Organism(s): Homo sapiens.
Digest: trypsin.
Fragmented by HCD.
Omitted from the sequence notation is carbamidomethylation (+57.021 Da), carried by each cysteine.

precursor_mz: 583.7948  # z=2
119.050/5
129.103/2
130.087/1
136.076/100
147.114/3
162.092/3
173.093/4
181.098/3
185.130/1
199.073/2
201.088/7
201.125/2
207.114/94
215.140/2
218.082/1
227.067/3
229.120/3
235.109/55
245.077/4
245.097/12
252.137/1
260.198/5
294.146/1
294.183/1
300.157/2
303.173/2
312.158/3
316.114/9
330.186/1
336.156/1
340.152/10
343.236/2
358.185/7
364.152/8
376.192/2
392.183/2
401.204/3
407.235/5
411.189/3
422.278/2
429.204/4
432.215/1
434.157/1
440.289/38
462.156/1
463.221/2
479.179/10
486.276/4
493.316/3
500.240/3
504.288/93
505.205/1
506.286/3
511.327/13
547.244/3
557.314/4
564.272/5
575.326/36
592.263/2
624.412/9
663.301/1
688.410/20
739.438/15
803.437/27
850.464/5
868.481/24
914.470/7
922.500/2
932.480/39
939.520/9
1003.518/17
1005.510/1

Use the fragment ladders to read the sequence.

Converting the precursor at m/z 583.7948 (2+) to neutral mass gives 1165.575 Da.

Stepping through the y ions from the C-terminus, beginning from water plus a proton (19.018):
y1 147.114: +128.096 = K
y2 260.198: +113.084 = L/I
y3 407.235: +147.037 = M(+15.99)
y4 504.288: +97.053 = P
y5 575.326: +71.038 = A
y6 688.410: +113.084 = L/I
y7 803.437: +115.027 = D
y8 932.480: +129.043 = E
y9 1003.518: +71.038 = A
Last y ion to whole peptide (MH+): 163.06 = Y

The b-ion series, read from the N-terminus, with a start of 1.007 (one proton):
b2 235.109: +234.102 = a gap that fits A + Y, or F + S, or H + P (order open)
b3 364.152: +129.043 = E
b4 479.179: +115.027 = D
b5 592.263: +113.084 = L/I
b6 663.301: +71.038 = A

The matching sequence is YAEDLAPM(+15.99)LK, which has a calculated mass of 1165.569 Da. The mass differences alone cannot distinguish L from I.

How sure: near certain, 99%
Assigned peaks: 129.103 y1-H2O, 130.087 y1-NH3, 136.076 immonium Y, 147.114 y1, 173.093 int. AE-CO, 185.130 int. LA, 201.088 int. AE, 201.125 int. DL-CO, 207.114 a2, 227.067 int. ED-H2O, 229.120 int. DL, 235.109 b2, 245.077 int. ED, 245.097 int. PM(+15.99), 260.198 y2, 300.157 int. DLA, 316.114 int. AED, 336.156 a3, 343.236 y3-CH4SO, 364.152 b3, 407.235 y3, 440.289 y4-CH4SO, 479.179 b4, 486.276 y4-H2O, 504.288 y4, 511.327 y5-CH4SO, 564.272 a5, 575.326 y5, 592.263 b5, 624.412 y6-CH4SO, 663.301 b6, 688.410 y6, 739.438 y7-CH4SO, 803.437 y7, 868.481 y8-CH4SO, 914.470 y8-H2O, 932.480 y8, 939.520 y9-CH4SO, 1003.518 y9